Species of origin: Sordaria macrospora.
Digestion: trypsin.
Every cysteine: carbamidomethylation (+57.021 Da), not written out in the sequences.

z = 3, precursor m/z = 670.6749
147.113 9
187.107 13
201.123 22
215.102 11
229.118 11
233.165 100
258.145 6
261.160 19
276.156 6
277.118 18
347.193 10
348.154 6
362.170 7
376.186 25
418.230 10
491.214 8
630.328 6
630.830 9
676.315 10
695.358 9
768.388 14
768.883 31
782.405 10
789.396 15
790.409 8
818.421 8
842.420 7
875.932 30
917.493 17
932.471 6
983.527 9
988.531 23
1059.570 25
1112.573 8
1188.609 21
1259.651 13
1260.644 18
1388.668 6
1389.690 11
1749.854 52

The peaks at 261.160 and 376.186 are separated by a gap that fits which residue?
Gap of 115.026 observed, consistent with residue mass 115.027 for aspartate (D).

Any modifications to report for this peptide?
The answer is no.

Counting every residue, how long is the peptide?
Length: 18 residues.

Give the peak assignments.
147.113 → y1
187.107 → internal-DV-28
201.123 → internal-ID-28
215.102 → internal-DV
229.118 → internal-ID
233.165 → a2
258.145 → y2-18
261.160 → b2
276.156 → y2
277.118 → internal-FE
347.193 → y3
348.154 → internal-FEA
362.170 → internal-DVF
376.186 → b3
418.230 → y4
491.214 → internal-DVFE
630.328 → y12^2
676.315 → y6
768.388 → y14^2
789.396 → y7
917.493 → y8
988.531 → y9
1059.570 → y10
1188.609 → y11
1259.651 → y12
1260.644 → y12 iso1
1749.854 → y16

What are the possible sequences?
FIDVFEAEAAKIEEAAEK
Estimated confidence: very strong

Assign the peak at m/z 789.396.
m/z 789.396, ion y7, the last 7 residues (IEEAAEK), charge 1+.

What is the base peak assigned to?
The annotation at m/z 233.165 is a2, which stands for the first 2 residues (FI), charge 1+, minus CO.

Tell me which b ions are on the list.
b2 and b3.

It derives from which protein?
GMP synthase [glutamine-hydrolyzing] (SMACR_09163, A0A8S8ZY63), residues 320 to 337.